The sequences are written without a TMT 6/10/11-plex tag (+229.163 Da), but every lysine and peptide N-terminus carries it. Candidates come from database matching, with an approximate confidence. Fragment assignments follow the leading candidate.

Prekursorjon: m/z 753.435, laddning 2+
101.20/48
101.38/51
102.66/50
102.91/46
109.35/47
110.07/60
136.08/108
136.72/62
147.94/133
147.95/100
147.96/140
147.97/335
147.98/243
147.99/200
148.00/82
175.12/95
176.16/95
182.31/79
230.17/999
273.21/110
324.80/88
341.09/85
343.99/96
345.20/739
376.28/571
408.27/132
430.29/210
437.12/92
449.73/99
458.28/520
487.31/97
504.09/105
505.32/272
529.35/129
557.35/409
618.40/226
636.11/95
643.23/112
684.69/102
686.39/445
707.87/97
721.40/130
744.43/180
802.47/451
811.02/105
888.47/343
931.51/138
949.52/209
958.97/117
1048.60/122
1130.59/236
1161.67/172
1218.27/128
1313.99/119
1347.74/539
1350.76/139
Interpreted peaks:
| m/z | ion |
|---|---|
| 230.17 | whole tag |
| 345.20 | b1 |
| 376.28 | y1 |
| 430.29 | a2 |
| 458.28 | b2 |
| 487.31 | y2-H2O |
| 505.32 | y2 |
| 529.35 | a3 |
| 557.35 | b3 |
| 618.40 | y3 |
| 686.39 | b4 |
| 744.43 | precursor-H2O++ |
| 802.47 | y4-H2O |
| 888.47 | b5 |
| 931.51 | y5-H2O |
| 949.52 | y5 |
| 1048.60 | y6 |
| 1130.59 | b7 |
| 1161.67 | y7 |
Proposed sequence: DLVEW(ox)LEK
Confidence: 90%
Mods: oxidation on W5
Chemical formula: C64[13C]8H114N12[15N]2O20
Theoretical neutral mass: 1504.8543 Da
Intensity explained: 59%
From protein: Acetyl-CoA carboxylase 1 (ACACA, A0A8C0RX08)
Taxon: Canis lupus
Residues whose order the peaks leave open: none

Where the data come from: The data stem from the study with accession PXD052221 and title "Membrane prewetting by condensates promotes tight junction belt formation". Sample: Canis lupus familiaris. Sample conditions: strain: MDCK-II. The protease here was trypsin. The experiment used Orbitrap Fusion Lumos as its mass spectrometer.